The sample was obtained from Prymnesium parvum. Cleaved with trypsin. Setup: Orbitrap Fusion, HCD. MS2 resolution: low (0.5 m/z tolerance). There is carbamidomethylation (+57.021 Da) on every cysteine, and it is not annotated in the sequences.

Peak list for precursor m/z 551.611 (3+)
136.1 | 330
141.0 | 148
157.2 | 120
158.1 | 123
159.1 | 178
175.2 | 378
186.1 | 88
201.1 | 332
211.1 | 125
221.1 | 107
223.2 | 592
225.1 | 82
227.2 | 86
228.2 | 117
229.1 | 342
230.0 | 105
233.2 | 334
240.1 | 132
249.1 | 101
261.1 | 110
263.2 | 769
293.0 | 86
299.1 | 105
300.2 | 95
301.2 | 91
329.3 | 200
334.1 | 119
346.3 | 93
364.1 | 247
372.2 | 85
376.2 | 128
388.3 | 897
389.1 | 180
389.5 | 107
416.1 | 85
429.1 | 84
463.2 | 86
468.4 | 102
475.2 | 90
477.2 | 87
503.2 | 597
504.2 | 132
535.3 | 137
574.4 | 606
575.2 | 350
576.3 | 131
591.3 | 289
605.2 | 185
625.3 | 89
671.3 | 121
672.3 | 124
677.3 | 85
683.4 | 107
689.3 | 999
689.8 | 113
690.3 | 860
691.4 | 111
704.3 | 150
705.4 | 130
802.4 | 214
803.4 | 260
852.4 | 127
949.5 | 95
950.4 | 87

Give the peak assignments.
175.2 (y(1)+); 388.3 (y(4)+); 503.2 (y(5)+); 574.4 (y(6)+); 689.3 (y(7)+); 802.4 (y(8)+); 949.5 (y(9)+); 475.2 (y(9)++); 228.2 (b(2)+); 299.1 (b(3)+); 591.3 (b(5)+); 704.3 (b(6)+); 158.1 (y(1)-NH3+); 672.3 (y(7)-NH3+); 211.1 (b(2)-NH3+); 136.1 (immonium Y); 389.1 (y(4)+ iso1); 504.2 (y(5)+ iso1)

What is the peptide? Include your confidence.
VQAEYLFIDADGGVR
Chance of being right: 0.99

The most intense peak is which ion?
That's y(7)+ at m/z 689.3, in other words the last 7 residues (DADGGVR), charge 1+.

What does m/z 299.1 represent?
Assignment for m/z 299.1: b(3)+, i.e. the first 3 residues (VQA), charge 1+.